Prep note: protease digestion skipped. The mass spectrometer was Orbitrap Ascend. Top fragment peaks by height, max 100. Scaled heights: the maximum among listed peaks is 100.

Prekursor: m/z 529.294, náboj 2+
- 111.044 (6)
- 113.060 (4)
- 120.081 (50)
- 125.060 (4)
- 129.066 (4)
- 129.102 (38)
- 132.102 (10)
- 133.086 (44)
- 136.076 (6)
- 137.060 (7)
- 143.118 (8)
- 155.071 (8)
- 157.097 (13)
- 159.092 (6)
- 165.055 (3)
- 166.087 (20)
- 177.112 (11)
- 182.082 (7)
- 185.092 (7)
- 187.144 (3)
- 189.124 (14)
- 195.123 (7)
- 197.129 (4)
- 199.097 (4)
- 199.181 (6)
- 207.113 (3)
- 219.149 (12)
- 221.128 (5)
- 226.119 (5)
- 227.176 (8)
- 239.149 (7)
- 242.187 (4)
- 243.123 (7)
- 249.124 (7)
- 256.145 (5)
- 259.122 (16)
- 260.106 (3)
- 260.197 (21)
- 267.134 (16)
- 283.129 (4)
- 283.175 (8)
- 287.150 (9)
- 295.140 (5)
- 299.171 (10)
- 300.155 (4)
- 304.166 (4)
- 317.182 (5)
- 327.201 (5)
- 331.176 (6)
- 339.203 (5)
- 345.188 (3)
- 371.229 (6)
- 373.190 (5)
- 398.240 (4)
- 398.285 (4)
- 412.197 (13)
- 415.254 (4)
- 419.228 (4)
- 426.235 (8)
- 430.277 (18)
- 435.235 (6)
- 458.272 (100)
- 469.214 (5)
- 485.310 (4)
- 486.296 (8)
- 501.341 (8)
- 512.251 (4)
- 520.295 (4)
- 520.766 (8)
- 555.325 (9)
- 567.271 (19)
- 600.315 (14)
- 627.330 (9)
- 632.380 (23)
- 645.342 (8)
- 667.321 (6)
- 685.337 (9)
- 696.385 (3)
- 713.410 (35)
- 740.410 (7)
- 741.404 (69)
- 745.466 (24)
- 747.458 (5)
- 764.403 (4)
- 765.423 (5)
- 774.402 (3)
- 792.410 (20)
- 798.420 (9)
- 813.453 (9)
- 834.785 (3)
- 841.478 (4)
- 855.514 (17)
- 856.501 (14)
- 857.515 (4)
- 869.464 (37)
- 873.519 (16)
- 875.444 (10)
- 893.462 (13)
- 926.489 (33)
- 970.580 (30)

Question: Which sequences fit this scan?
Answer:
1. RTSLPWQGL (prob. 0.99)

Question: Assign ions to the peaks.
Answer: 132.102 [y1], 159.092 [imm(W)], 189.124 [y2], 221.128 [b4-17^2+], 299.171 [y3-18], 300.155 [y3-17], 317.182 [y3], 345.188 [b3], 412.197 [PWQ internal], 430.277 [a4], 435.235 [b7^2+], 458.272 [b4], 555.325 [b5], 600.315 [y5], 713.410 [a6], 741.404 [b6], 869.464 [b7], 926.489 [b8]
Apparently also in the isolation window: SPQLMGAIKL, charge 2, m/z 529.31; its peaks: 185.092 [b2], 260.197 [y2], 426.235 [b4], 501.341 [y5], 632.380 [y6], 685.337 [b7], 745.466 [y7], 798.420 [b8], 873.519 [y8], 970.580 [y9]